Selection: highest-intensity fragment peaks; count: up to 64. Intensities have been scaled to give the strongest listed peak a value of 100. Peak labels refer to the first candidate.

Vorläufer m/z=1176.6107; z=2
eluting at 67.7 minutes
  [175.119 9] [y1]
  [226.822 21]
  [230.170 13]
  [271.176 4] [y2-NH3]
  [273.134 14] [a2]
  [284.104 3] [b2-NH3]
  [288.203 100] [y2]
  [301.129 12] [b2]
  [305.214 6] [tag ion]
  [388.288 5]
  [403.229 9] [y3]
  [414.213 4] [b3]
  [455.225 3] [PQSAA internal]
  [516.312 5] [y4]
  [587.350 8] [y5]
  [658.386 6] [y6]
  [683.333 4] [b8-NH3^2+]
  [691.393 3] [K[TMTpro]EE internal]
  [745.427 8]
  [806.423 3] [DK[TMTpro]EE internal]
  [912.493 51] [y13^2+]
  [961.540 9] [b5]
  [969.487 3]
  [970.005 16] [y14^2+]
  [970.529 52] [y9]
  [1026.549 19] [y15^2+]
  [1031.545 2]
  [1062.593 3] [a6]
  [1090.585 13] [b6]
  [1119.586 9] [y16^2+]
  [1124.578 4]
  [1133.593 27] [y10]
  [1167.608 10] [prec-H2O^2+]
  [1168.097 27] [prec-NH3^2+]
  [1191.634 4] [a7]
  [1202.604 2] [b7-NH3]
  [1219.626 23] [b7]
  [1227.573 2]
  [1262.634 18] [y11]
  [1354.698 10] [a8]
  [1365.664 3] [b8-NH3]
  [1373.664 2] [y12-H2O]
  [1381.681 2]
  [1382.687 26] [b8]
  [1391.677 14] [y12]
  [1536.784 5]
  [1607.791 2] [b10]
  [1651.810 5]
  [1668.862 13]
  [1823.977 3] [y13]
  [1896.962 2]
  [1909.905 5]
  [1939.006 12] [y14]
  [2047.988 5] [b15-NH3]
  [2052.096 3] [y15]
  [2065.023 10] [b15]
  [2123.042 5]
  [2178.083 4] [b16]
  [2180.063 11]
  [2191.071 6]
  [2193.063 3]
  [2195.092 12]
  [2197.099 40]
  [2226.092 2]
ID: NWIDK[TMTpro]EEYPQSAAIDLR
P(correct): 99%
Theoretical neutral mass: 2351.2082 Da | Precursor error: -0.6 ppm | Backbone bonds with an ion: 15 of 16 | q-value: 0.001

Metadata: Proteolysis was carried out with trypsin. Instrument of acquisition: Orbitrap Fusion Lumos.